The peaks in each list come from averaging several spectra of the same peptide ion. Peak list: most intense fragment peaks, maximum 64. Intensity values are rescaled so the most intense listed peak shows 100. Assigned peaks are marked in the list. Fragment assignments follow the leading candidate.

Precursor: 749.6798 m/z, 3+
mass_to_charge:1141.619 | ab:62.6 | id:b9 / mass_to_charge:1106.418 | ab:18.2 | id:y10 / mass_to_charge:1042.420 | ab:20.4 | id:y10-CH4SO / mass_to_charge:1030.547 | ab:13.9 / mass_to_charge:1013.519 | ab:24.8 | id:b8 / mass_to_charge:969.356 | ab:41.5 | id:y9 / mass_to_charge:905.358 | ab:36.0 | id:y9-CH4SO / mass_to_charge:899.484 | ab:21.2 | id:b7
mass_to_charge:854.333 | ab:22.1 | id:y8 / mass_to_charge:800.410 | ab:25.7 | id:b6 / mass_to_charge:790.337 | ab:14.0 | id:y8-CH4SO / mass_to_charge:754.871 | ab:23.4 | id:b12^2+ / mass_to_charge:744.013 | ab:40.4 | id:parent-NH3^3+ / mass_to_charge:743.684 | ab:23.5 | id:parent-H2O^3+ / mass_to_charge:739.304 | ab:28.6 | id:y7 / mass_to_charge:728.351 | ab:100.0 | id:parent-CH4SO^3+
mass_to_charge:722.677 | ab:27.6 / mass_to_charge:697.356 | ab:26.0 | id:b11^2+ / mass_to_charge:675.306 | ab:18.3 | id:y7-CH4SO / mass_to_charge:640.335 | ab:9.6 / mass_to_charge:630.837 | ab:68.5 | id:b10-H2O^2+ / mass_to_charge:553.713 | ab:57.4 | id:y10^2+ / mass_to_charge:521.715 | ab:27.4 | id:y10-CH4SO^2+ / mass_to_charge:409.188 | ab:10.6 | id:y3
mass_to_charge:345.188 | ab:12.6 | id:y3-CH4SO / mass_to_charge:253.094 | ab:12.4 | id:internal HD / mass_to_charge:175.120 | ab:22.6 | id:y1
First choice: RYGFIYVNKHDDGTGDM[Oxidation]SR [confident, 99%]
Theoretical neutral mass: 2246.0175 Da; Matched intensity: 94%; Cleavages seen: 9 of 18; Protein's organism: Escherichia coli; Stretches of unproven order: R1-Y6, G13-D16, M17-S18

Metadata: The sample was sourced from Escherichia coli. The peptide ions were fragmented by HCD.